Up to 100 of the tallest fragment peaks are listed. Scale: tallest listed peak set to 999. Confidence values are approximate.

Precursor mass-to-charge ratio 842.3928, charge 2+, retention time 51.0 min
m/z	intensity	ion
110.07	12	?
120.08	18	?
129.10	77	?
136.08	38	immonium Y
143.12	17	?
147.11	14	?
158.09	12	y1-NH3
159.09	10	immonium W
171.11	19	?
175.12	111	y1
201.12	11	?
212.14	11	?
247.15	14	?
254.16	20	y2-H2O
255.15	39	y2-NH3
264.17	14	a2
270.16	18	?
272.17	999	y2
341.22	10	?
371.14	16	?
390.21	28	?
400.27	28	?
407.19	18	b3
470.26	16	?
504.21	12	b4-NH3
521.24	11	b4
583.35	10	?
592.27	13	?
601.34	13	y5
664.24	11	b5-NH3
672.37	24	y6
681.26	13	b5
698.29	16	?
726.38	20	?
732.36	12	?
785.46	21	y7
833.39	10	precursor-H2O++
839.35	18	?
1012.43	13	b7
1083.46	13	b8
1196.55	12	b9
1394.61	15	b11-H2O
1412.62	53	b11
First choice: KYDNC[+57.0215]W[+31.9898]LALTDPR, strong
Modifications: carbamidomethylation on C5 and dioxidation on W6 | Chemical formula: C73H110N20O24S | Monoisotopic mass: 1682.7723 Da | Precursor error: -0.7 ppm | Intensity explained: 79%

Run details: Sample source (organism): Homo sapiens. For digestion, trypsin was used. Mass spectrometer Q Exactive, fragmentation HCD.